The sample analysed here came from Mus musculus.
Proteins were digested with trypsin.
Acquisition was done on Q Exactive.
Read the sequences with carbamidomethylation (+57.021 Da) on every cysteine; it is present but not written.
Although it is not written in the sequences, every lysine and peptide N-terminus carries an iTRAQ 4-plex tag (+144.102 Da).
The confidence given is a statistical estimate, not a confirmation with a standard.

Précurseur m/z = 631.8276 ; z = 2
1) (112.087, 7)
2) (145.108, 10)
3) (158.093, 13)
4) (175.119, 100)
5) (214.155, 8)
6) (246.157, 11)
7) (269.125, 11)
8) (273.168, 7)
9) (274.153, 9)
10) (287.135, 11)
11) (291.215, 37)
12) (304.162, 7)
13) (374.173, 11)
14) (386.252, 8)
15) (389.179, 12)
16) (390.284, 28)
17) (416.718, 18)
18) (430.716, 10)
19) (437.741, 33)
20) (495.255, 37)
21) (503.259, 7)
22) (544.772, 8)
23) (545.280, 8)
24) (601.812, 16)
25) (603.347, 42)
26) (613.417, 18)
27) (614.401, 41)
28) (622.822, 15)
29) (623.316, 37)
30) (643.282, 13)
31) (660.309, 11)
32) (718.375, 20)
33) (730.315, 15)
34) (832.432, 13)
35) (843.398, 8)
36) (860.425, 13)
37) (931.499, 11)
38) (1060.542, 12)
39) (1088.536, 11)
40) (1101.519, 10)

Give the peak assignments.
112.087 immonium R-NH3; 145.108 tag ion; 158.093 y(1)-NH3; 175.119 y(1); 246.157 a(1); 274.153 b(1); 287.135 y(2)-NH3; 304.162 y(2); 374.173 b(5)^2; 389.179 b(2); 430.716 b(6)^2; 437.741 y(7)^2; 495.255 y(8)^2; 544.772 b(8)^2; 545.280 b(3); 603.347 y(5); 622.822 prec-H2O^2; 623.316 prec-NH3^2; 643.282 b(4)-NH3; 660.309 b(4); 718.375 y(6); 730.315 b(5)-NH3; 832.432 a(6); 843.398 b(6)-NH3; 860.425 b(6); 1060.542 a(8); 1088.536 b(8)

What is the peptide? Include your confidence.
1. EDRDSLVER [secure]

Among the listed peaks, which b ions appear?
b1, b2, b3, b4, b5, b6 and b8.